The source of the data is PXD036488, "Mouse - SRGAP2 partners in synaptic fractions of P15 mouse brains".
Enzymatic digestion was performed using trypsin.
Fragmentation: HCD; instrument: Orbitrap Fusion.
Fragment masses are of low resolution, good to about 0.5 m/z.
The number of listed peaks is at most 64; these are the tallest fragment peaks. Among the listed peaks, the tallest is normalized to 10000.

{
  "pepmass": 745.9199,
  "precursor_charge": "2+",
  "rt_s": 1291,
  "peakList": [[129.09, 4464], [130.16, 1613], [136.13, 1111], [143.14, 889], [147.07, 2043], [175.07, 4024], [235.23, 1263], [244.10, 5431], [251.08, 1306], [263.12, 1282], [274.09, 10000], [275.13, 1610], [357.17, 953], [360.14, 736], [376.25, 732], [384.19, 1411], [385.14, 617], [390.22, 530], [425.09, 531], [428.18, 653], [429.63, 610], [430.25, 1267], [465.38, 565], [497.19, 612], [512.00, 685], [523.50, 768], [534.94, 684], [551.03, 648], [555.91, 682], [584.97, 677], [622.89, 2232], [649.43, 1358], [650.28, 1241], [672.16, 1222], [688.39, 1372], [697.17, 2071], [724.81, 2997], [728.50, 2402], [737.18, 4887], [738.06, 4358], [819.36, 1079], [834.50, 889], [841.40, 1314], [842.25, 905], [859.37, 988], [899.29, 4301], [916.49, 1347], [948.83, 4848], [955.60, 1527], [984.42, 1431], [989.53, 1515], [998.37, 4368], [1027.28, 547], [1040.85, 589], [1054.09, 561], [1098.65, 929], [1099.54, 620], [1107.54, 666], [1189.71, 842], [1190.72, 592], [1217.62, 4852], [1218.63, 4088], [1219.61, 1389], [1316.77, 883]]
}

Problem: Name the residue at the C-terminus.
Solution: It is arginine (R).

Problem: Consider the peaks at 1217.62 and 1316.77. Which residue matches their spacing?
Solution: With a residue mass of 99.07, valine (V) matches the gap of 99.15.

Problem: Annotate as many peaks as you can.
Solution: 175.07: y1, 274.09: y2, 429.63: y7(2+), 263.12: b2, 376.25: b3, 819.36: b7, 1217.62: b10, 1316.77: b11, 841.40: y7-NH3, 1098.65: y9-NH3, 235.23: a2, 1189.71: a10, 672.16: y5 or b6-H2O, 737.18: precursor-H2O(2+), 136.13: immonium Y, 842.25: y7-NH3 13C, 1099.54: y9-NH3 13C, 1218.63: b10 13C

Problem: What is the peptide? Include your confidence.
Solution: VYIKEGERLEVR (confident)